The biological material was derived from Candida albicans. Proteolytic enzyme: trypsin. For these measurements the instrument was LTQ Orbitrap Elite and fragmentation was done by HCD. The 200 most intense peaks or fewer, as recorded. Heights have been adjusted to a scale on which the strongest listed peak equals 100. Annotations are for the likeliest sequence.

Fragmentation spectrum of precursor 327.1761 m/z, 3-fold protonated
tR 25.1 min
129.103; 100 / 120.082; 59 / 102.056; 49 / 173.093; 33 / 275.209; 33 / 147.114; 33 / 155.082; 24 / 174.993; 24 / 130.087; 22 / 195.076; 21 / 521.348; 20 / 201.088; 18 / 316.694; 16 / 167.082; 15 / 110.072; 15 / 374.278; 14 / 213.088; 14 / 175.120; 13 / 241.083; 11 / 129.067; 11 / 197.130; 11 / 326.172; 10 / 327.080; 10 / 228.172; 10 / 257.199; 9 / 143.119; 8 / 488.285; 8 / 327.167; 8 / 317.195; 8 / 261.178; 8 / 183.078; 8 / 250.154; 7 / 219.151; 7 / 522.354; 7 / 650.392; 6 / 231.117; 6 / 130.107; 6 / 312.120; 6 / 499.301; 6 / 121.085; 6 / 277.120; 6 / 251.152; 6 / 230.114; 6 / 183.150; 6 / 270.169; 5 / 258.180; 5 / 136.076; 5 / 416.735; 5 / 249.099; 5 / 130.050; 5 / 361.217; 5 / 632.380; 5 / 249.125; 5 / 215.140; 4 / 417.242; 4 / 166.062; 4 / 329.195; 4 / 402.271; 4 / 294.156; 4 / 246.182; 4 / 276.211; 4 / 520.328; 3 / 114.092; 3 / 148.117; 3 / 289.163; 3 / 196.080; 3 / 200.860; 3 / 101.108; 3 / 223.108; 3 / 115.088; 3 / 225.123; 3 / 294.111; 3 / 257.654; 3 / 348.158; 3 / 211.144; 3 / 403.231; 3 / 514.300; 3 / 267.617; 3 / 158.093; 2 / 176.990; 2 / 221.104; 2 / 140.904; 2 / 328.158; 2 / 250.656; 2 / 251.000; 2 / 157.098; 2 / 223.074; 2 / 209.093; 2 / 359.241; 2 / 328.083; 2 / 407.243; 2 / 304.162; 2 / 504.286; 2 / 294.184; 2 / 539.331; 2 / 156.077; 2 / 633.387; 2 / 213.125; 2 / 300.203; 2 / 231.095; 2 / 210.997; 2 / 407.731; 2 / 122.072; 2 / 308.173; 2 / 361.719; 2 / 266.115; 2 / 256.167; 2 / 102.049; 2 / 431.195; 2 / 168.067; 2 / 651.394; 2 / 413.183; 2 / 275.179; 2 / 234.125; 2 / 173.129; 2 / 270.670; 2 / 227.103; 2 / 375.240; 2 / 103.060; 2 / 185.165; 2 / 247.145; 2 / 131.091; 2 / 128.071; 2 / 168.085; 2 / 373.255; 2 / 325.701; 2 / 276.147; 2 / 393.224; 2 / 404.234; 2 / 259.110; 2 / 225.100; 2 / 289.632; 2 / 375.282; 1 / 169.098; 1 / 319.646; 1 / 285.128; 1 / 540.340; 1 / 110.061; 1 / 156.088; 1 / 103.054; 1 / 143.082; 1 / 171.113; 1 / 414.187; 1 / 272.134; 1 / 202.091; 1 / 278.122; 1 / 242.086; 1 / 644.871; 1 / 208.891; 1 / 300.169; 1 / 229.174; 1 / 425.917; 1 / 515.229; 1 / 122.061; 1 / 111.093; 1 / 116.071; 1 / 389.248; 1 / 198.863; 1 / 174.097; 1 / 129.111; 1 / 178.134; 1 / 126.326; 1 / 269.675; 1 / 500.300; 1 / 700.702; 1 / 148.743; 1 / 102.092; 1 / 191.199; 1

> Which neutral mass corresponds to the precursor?
(m/z − 1.00728) × 3 = 978.506 Da.

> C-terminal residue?
Residue: lysine (K).

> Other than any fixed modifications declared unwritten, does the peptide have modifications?
None to report.

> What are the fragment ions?
- y1-H2O, 129.103
- immonium F, 120.082
- a1, 102.056
- y2, 275.209
- y1, 147.114
- y1-NH3, 130.087
- y4, 521.348
- y5-H2O 2+, 316.694
- y3, 374.278
- b2-H2O, 241.083
- y2-H2O, 257.199
- y5-H2O 2+ isotope, 317.195
- y4 2+, 261.178
- y4 isotope, 522.354
- y5, 650.392
- b3-H2O, 312.120
- immonium F isotope, 121.085
- y2-NH3, 258.180
- y7-H2O 2+, 416.735
- y6 2+, 361.217
- y5-H2O, 632.380
- y2 isotope, 276.211
- y1 isotope, 148.117
- immonium K, 101.108
- internal AEF, 348.158
- internal EFVK, 504.286
- y5-H2O isotope, 633.387
- y6 2+ isotope, 361.719
- y5 isotope, 651.394
- internal FVK, 375.240
- a1 isotope, 103.060
- y1-NH3 isotope, 131.091
- y3 isotope, 375.282
- b2-H2O isotope, 242.086

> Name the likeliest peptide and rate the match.
EEAEFVKK (confidence 0.99)

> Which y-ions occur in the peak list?
y1, y2, y3, y4, y5 and y6.

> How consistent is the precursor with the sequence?
The m/z should be 327.1747 in theory, so the error is +4.3 ppm.

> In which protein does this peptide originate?
Obg-like ATPase 1 (YBN5, A0A1D8PDE8), residues 185 to 192.

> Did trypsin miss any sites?
Missed after K7; count 1.